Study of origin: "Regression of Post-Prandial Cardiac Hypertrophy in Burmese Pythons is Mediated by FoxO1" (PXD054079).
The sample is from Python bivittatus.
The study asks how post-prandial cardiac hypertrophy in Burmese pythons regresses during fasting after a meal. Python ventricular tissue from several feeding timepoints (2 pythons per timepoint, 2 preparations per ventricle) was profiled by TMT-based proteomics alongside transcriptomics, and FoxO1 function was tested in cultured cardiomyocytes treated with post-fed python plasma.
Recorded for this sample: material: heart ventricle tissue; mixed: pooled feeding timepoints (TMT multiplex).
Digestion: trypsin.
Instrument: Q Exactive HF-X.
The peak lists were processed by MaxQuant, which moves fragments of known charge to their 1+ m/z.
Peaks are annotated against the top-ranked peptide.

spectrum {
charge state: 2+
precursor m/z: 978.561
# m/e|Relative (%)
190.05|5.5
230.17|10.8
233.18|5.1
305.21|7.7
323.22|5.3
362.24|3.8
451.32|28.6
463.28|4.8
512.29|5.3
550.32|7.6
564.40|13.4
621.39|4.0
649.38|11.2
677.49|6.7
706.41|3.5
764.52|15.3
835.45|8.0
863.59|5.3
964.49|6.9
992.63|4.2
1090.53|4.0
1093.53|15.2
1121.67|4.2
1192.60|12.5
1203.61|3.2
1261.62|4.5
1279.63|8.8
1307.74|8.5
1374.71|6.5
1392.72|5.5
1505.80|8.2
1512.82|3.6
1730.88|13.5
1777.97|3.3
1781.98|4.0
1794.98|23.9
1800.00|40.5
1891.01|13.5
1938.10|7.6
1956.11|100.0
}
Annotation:
1956.11: prec
451.32: y(1)
764.52: y(4)
1093.53: b(8)
564.40: y(2)
1192.60: b(9)
649.38: b(4)
1279.63: b(10)
1307.74: y(9)
1505.80: b(12)
835.45: b(6)
305.21: tag ion
550.32: b(3)
964.49: b(7)
677.49: y(3)
1374.71: b(11)-18
1392.72: b(11)
863.59: y(5)
463.28: b(2)
1261.62: b(10)-18
992.63: y(6)
1121.67: y(7)
621.39: a(4)
362.24: b(1)
706.41: b(5)
Putative peptide: (+304.21)-GTSVGEEEVSLLK(+304.21) - 99%
Modified residues: a TMTpro tag on the N-terminus and a TMTpro tag on K13
Chemical formula: C73[13C]14H148N16[15N]4O29
Share of listed intensity explained: 67%
Cleavages seen: 12 of 12
Measured neutral mass: 1955.107 Da